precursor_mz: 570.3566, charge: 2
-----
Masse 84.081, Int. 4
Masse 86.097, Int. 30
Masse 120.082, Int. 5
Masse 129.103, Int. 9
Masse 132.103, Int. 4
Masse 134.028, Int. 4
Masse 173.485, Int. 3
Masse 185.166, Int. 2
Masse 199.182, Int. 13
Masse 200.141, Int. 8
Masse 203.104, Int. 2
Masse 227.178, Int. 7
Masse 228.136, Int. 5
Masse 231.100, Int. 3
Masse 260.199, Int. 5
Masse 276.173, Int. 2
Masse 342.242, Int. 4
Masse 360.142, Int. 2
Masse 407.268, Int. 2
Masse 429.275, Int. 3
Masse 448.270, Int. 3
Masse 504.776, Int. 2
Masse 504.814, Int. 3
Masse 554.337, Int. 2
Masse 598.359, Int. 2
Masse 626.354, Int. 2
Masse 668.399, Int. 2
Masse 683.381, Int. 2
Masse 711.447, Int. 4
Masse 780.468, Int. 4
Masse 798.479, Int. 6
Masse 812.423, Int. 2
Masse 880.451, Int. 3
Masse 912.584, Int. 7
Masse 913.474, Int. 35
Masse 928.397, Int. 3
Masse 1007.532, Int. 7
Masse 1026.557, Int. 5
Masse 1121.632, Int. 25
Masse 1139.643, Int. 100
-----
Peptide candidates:
1. NILKEISPLL 99%
Modifications: none | Precursor error: +2.2 ppm | Explained intensity: 27% | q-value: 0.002 | From protein: Short transient receptor potential channel 4-associated protein (TRPC4AP, Q8TEL6) | Position in protein: 96-105 | Protein's organism: Homo sapiens | Residues the ladder does not order: N1-I2, L3-E5
Interpreted peaks: {"y1": 132.103, "y3": 342.242, "y4": 429.275, "y8": 912.584, "b2": 228.136, "b5": 598.359, "b6": 711.447, "b7": 798.479, "b8^2+": 448.270, "b9^2+": 504.814, "y2-H2O": 227.178, "b7-H2O": 780.468, "a2": 200.141, "Imm-K-NH3": 84.081, "Imm-L/I": 86.097}

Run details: The sample was obtained from Homo sapiens. Sample conditions: run type: fraction series; strain: SK-N-MC expressing HLA-A*02:01; material: cells; health: Ewing sarcoma; treatment: untreated; extract: HLA class I peptides (bb7.2 immunoprecipitation); fraction: 3. No digest: the peptides were measured without adding a protease. The data come from Orbitrap Fusion.